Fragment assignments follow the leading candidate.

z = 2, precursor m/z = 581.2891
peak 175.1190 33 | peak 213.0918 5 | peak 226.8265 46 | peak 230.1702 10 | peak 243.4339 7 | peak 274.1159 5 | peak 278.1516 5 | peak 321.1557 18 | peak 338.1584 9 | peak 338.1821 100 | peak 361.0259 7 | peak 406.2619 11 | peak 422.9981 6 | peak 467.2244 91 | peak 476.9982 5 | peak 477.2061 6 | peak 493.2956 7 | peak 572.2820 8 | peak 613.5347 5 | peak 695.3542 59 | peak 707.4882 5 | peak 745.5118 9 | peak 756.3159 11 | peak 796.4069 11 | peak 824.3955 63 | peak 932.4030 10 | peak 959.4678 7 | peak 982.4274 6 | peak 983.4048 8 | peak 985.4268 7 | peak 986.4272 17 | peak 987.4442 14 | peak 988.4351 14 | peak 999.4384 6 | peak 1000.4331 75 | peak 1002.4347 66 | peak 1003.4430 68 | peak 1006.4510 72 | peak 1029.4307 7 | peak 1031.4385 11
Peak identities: 175.12 -> y1 | 338.18 -> y2 | 467.22 -> y3 | 756.32 -> y6 | 406.26 -> b1 | 493.30 -> b2 | 695.35 -> b4 | 824.40 -> b5 | 321.16 -> y2-NH3 | 572.28 -> prec-H2O++
Suggested sequence: [+304.2071]-TSSDEYR
Assignment confidence: secure
Mods: a TMTpro tag on the N-terminus
Calculated monoisotopic mass: 1160.5634 Da
Mass error: +0.2 ppm
Share of listed intensity explained: 43%
Protein match: Transcription-repair-coupling factor (mfd, Q6MGN1)
Stretches of unproven order: S3-D4

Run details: Sample origin: Bdellovibrio bacteriovorus HD100. Conditions of this sample: strain: HD100 and K-12 MG1655; material: cell pellet; genotype: wild type; medium: Ca/HEPES buffer. Cleavage enzyme: trypsin. The experiment used Orbitrap Fusion Lumos as its mass spectrometer.